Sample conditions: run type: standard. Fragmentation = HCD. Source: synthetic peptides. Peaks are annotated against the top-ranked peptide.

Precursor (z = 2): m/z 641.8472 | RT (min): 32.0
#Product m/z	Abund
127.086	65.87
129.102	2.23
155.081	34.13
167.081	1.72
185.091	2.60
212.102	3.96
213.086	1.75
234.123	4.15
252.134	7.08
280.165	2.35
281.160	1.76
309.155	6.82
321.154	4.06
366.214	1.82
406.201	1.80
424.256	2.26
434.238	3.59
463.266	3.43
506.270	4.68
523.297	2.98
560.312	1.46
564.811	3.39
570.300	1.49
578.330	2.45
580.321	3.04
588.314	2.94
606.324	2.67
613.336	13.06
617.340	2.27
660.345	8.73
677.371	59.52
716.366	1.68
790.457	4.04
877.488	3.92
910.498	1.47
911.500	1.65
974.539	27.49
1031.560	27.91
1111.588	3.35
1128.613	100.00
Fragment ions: 523.297 = y5, 580.321 = y6 +G, 677.371 = y7 +P, 790.457 = y8 +I, 877.488 = y9 +S, 974.539 = y10 +P, 1031.560 = y11 +G, 1128.613 = y12 +P, 564.811 = y12++, 613.336 = y13++ +P, 155.081 = b2 +GP, 252.134 = b3 +P, 309.155 = b4 +G, 606.324 = b7 +PSI, 506.270 = y5-NH3, 660.345 = y7-NH3, 1111.588 = y12-NH3, 234.123 = b3-H2O, 588.314 = b7-H2O, 127.086 = a2, 281.160 = a4, 578.330 = a7, 167.081 = internal PS-H2O, 185.091 = internal PS
Sequence: GPPGPSIPGPPGPR (99%)
Formula: C58H91N17O16
Monoisotopic mass: 1281.6830 Da
Mass error: -2.4 ppm
Measured neutral mass: 1281.680 Da
Residues the ladder does not order: P10-R14